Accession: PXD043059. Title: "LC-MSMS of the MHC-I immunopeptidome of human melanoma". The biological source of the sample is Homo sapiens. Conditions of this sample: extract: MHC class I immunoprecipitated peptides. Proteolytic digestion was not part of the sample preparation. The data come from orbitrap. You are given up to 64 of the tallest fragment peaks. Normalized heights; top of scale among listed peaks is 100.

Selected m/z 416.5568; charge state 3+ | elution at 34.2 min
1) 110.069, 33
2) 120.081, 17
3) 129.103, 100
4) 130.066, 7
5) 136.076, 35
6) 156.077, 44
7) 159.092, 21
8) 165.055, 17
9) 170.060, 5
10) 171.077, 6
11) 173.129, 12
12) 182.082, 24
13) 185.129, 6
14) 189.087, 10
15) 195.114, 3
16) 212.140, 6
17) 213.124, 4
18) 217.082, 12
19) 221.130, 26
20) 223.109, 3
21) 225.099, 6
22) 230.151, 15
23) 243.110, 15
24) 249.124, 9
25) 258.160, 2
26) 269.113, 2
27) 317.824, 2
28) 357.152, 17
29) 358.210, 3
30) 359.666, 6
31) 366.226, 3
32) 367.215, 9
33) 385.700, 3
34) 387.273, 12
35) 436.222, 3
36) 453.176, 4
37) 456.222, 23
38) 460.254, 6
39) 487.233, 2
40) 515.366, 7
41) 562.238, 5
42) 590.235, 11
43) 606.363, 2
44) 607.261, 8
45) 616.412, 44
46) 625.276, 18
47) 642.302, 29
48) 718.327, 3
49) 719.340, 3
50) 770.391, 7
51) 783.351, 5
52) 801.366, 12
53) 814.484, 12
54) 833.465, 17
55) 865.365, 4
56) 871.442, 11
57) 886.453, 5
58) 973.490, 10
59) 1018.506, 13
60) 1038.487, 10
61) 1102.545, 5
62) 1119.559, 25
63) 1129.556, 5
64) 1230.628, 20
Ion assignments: 156.077 [y1], 243.110 [y2], 357.152 [y3], 456.222 [y4], 642.302 [y5], 770.391 [y6], 385.700 [y6^2], 871.442 [y7], 436.222 [y7^2], 1018.506 [y8], 1119.559 [y9], 230.151 [b2], 606.363 [b5], 225.099 [y2-18], 625.276 [y5-17], 1102.545 [y9-17], 212.140 [b2-18], 213.124 [b2-17], 460.254 [b4-18], 487.233 [internal WVNS], 110.069 [Imm-H], 120.081 [Imm-F], 159.092 [Imm-W]
Best match: KTFTKWVNSH (confidence 99%)
Mods: none
Calculated mass: 1246.6459 Da
Mass error: +2.2 ppm